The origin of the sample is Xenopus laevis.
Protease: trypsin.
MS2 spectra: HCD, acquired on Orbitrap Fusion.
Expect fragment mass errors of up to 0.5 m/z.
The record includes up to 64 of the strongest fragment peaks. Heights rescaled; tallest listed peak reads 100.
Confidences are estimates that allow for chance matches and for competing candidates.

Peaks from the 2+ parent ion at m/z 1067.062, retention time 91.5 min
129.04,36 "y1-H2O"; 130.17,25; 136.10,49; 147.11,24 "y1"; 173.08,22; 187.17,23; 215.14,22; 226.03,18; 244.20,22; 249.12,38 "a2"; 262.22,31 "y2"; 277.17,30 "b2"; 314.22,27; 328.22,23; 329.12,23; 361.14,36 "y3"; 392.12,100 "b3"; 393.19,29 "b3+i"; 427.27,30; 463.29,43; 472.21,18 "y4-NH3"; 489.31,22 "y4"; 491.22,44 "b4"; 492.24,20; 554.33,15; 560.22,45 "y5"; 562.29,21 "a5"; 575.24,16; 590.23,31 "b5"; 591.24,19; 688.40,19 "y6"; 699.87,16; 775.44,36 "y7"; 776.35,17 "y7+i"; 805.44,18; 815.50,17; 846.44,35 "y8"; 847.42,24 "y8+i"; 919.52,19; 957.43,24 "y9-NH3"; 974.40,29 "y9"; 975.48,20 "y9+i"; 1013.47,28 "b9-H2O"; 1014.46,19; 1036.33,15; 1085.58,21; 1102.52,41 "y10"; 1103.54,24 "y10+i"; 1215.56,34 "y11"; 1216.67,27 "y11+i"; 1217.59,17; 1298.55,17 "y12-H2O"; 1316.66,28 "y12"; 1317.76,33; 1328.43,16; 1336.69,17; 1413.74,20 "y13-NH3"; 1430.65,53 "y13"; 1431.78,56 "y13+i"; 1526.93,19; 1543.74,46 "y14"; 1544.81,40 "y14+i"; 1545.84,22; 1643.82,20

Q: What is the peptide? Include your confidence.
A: {"YLDVVLNTLQQASQAQVDK": 0.99}

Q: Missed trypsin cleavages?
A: Missed cleavages: none.

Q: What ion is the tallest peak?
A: That peak, m/z 392.12, is b3: the first 3 residues (YLD), charge 1+.